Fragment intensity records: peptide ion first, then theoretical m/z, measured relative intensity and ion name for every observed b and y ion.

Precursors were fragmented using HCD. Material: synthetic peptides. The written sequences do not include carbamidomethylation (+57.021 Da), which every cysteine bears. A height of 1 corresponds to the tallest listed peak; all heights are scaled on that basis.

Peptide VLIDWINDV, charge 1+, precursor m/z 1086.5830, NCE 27
{213.1598, 0.096} [b2];
{326.2438, 0.051} [b3];
{347.1561, 0.082} [y3];
{441.2708, 0.205} [b4];
{460.2402, 0.063} [y4];
{627.3501, 1.000} [b5];
{646.3195, 0.151} [y5];
{740.4341, 0.424} [b6];
{761.3464, 0.064} [y6];
{854.4771, 0.098} [b7];
{874.4305, 0.059} [y7];
{969.5040, 0.201} [b8]

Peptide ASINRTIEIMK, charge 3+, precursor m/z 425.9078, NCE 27
{147.1128, 0.242} [y1];
{159.0764, 0.142} [b2];
{278.1533, 0.159} [y2];
{322.1797, 0.007} [b6^2];
{386.2034, 0.011} [b4];
{391.2374, 0.073} [y3];
{445.7600, 0.033} [y7^2];
{502.7815, 0.451} [y8^2];
{520.2800, 0.091} [y4];
{542.3045, 0.012} [b5];
{559.3235, 0.910} [y9^2];
{565.3054, 0.015} [b10^2];
{602.8395, 1.000} [y10^2];
{633.3640, 0.021} [y5];
{643.3522, 0.027} [b6];
{885.4789, 0.016} [b8];
{890.5128, 0.005} [y7];
{1004.5557, 0.006} [y8]

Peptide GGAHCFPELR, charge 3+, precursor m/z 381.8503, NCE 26
{115.0502, 0.032} [b2];
{175.1190, 0.129} [y1];
{242.0921, 0.005} [b5^2];
{257.6528, 0.348} [y4^2];
{288.2030, 0.489} [y2];
{315.6263, 0.017} [b6^2];
{323.1462, 0.042} [b4];
{364.1527, 0.018} [b7^2];
{417.2456, 0.408} [y3];
{479.7318, 0.043} [y7^2];
{483.1769, 0.093} [b5];
{514.2984, 1.000} [y4];
{543.7611, 0.031} [y9^2];
{630.2453, 0.247} [b6];
{661.3668, 0.040} [y5];
{821.3975, 0.076} [y6]

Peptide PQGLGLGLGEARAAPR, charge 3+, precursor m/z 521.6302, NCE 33
{175.1190, 0.027} [y1];
{226.1186, 0.171} [b2];
{272.1717, 0.014} [y2];
{283.1401, 0.083} [b3];
{321.1957, 0.083} [y6^2];
{343.2088, 0.007} [y3];
{385.7170, 0.004} [y7^2];
{396.2242, 0.026} [b4];
{414.2278, 0.026} [y8^2];
{453.2456, 0.006} [b5];
{470.7698, 0.010} [y9^2];
{499.2805, 0.160} [y10^2];
{555.8226, 0.056} [y11^2];
{566.3297, 0.006} [b6];
{575.3224, 0.005} [b12^2];
{584.3333, 0.333} [y12^2];
{623.3511, 0.006} [b7];
{640.8753, 0.103} [y13^2];
{641.3842, 0.068} [y6];
{669.3860, 1.000} [y14^2];
{733.4153, 0.366} [y15^2]

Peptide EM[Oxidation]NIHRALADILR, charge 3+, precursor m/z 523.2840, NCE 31
{175.1190, 0.234} [y1];
{277.0853, 0.063} [b2];
{401.2871, 0.229} [y3];
{434.7083, 0.073} [b7^2];
{464.2903, 0.415} [y8^2];
{516.3140, 0.173} [y4];
{532.8198, 1.000} [y9^2];
{584.2824, 0.067} [b10^2];
{587.3511, 0.364} [y5];
{589.3618, 0.253} [y10^2];
{646.3833, 0.765} [y11^2];
{700.4352, 0.089} [y6];
{719.9010, 0.070} [y12^2]

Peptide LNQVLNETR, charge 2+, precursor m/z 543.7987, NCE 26
{175.1190, 0.197} [y1];
{228.1343, 0.401} [b2];
{276.1666, 0.144} [y2];
{356.1928, 0.444} [b3];
{405.2092, 0.092} [y3];
{430.2352, 0.163} [y7^2];
{455.2613, 0.174} [b4];
{487.2567, 0.155} [y8^2];
{519.2521, 0.493} [y4];
{632.3362, 1.000} [y5];
{731.4046, 0.533} [y6];
{859.4632, 0.429} [y7];
{973.5061, 0.073} [y8]

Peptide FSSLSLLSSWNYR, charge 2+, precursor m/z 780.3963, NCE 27
{175.1190, 0.038} [y1];
{235.1077, 0.085} [b2];
{322.1397, 0.085} [b3];
{338.1823, 0.050} [y2];
{435.2238, 0.048} [b4];
{452.2252, 0.096} [y3];
{463.2299, 0.003} [y7^2];
{522.2559, 0.053} [b5];
{563.2880, 0.008} [y9^2];
{619.8300, 0.009} [y10^2];
{635.3399, 0.081} [b6];
{638.3045, 0.138} [y4];
{663.3461, 0.008} [y11^2];
{725.3365, 0.323} [y5];
{748.4240, 0.044} [b7];
{812.3686, 1.000} [y6];
{835.4560, 0.015} [b8];
{922.4880, 0.006} [b9];
{925.4526, 0.697} [y7];
{1038.5367, 0.307} [y8];
{1108.5674, 0.017} [b10];
{1125.5687, 0.489} [y9];
{1238.6528, 0.061} [y10];
{1325.6848, 0.064} [y11];
{1385.6736, 0.003} [b12];
{1412.7168, 0.014} [y12]